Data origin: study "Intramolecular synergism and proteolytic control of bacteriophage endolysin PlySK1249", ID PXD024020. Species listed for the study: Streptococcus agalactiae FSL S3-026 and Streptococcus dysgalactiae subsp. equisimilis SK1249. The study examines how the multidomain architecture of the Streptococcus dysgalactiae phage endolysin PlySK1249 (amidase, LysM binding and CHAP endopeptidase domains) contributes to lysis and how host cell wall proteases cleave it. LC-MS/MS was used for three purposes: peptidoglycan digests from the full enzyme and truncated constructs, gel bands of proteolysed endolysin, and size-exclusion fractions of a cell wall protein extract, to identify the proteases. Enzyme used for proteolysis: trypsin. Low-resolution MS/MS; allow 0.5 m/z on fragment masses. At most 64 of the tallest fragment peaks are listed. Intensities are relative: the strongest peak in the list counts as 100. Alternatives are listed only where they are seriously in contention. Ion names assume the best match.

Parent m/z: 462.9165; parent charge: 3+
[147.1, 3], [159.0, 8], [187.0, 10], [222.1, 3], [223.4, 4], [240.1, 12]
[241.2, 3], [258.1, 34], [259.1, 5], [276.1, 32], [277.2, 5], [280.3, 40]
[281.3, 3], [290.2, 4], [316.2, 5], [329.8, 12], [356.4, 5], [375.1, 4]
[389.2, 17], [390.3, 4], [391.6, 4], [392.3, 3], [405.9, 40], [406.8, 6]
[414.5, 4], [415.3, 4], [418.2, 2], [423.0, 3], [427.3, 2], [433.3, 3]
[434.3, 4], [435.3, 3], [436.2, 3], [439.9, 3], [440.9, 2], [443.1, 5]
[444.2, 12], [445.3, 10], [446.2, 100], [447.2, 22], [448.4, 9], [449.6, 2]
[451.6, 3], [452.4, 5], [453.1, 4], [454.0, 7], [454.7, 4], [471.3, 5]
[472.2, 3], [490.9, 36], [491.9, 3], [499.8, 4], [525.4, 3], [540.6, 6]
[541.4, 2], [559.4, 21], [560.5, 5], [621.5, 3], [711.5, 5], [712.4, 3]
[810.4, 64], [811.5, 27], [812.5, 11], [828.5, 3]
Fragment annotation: y2+ +DR at 290.2, y3+ +V at 389.2, y4+ +G at 446.2, y5+ +L at 559.4, y5++ at 280.3, y6++ +V at 329.8, b3+ +EAD at 316.2, b4+ +K at 444.2, b7+ +VWV at 828.5, b8++ +L at 471.3, b9++ +G at 499.8, b7-H2O+ at 810.4, b7-H2O++ at 405.9, b9-H2O++ at 490.9, immonium W at 159.0, y3+ isotope at 390.3, y4+ isotope at 447.2, y5+ isotope at 560.5, b7-H2O+ isotope at 811.5
Potential peptides:
1. EADKVWVLGVDR: possible, 50%
2. EADKVWVIGVDR: possible, 45%
Mass alone cannot separate the I and L versions.